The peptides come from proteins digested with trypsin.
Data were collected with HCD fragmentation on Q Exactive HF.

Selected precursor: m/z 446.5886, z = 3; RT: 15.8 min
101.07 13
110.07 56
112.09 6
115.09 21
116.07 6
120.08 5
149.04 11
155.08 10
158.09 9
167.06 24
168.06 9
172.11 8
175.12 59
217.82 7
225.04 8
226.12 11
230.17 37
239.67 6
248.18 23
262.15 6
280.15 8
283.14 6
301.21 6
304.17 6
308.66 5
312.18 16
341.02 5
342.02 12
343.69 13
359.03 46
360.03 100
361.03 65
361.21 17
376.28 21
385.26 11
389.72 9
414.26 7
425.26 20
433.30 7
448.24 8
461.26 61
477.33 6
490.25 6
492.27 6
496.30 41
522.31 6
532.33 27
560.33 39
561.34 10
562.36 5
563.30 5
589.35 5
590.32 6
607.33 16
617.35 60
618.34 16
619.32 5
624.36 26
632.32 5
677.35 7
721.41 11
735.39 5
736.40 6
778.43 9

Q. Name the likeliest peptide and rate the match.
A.
1. [TMT6plex]-SSGVGPQALHR (confidence 99%)

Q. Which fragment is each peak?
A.
y1	175.12
y2	312.18
y3	425.26
y4	496.30
y5	624.36
y6	721.41
y6^2	361.21
y7	778.43
y7^2	389.72
b3	461.26
b4	560.33
b5	617.35
y1-NH3	158.09
y5-NH3	607.33
y5-NH3^2	304.17
a4	532.33
int(GP)	155.08
int(PQ)	226.12
int(GPQ)	283.14
Q immonium	101.07
H immonium	110.07
R-NH3 immonium	112.09
intact tag	230.17